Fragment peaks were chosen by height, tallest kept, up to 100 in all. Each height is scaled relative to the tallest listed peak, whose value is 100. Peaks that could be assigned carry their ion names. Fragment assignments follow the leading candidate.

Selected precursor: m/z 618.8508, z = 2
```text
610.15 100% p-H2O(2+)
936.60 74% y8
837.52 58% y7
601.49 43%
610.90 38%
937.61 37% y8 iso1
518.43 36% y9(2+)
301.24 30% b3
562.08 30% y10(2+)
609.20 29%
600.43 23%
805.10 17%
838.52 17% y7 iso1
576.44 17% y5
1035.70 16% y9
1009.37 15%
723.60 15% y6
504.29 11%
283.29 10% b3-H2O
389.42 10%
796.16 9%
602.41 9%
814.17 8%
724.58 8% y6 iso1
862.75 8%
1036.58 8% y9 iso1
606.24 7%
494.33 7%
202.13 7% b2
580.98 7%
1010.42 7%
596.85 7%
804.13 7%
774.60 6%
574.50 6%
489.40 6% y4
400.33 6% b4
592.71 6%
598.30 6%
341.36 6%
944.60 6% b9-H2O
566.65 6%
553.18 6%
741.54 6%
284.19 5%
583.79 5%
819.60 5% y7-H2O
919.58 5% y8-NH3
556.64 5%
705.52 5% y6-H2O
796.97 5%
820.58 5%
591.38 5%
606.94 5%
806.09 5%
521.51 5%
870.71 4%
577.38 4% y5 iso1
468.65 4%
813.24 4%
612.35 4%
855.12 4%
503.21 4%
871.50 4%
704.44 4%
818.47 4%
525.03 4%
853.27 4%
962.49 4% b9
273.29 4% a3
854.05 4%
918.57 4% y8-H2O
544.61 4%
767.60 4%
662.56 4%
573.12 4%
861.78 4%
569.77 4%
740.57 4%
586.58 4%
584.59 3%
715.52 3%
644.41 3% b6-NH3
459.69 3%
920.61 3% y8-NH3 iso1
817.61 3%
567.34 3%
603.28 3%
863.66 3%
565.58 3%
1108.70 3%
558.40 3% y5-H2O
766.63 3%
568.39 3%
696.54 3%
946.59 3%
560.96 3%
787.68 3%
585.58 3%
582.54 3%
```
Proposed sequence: NSVVNFSTIKK
ID confidence: very strong, 99%
Modified residues: none
Formula: C55H93N15O17
Calculated mass: 1235.6874 Da
Mass error: -0.3 ppm
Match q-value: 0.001
Observed mass: 1235.687 Da
Stretches of unproven order: T8-I9

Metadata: The study covers Bathymodiolus thermophilus and Bathymodiolus azoricus. Sample conditions: material: gill tissue. enzyme=trypsin. Fragments were measured at unit resolution, so match them within 0.5 m/z.